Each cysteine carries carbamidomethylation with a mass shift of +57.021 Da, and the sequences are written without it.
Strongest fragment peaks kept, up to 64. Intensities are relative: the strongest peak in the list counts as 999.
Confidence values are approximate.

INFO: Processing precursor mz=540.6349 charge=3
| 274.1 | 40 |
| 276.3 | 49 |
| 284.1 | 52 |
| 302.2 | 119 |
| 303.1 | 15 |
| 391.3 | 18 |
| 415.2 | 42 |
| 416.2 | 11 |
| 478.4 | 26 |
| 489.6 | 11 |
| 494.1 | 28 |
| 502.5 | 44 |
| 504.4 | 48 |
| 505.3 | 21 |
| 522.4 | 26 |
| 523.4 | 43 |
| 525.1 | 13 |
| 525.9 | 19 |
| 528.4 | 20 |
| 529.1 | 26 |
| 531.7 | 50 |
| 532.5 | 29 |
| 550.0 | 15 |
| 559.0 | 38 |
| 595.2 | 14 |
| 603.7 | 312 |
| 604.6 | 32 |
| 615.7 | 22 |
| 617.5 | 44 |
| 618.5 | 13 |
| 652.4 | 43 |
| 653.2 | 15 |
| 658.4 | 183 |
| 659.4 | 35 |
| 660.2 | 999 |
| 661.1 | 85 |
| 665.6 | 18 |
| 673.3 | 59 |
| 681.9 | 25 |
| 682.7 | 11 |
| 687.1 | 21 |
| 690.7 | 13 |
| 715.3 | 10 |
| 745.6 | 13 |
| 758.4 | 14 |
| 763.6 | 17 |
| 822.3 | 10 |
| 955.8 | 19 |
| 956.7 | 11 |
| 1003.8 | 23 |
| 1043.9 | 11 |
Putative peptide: DWIIHPIQIIDTR
How sure: 99%
Elemental formula: C75H118N20O20 | Share of listed intensity explained: 64% | Neutral mass: 1618.883 Da | Order not fixed by the main ion series: D1-W2, I4-H5, P6-Q8, T12-R13
Assigned peaks: y2 = 276.3; y4 = 504.4; y5 = 617.5; y8^2+ = 478.4; y10^2+ = 603.7; y11^2+ = 660.2; b2 = 302.2; b3 = 415.2; b9^2+ = 559.0; b10^2+ = 615.7; b2-H2O = 284.1; a2 = 274.1; b3 M+1 = 416.2; y4 M+1 = 505.3; y5 M+1 = 618.5

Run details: The sample material stems from Selaginella moellendorffii. The sample: run type: fraction series; material: green tissue; extract: native protein extract, size exclusion chromatography; fraction: SEC fraction 30. The digesting enzyme was trypsin. Mass spectrometer used: Orbitrap Fusion Lumos. Fragments were measured at unit resolution, so match them within 0.5 m/z.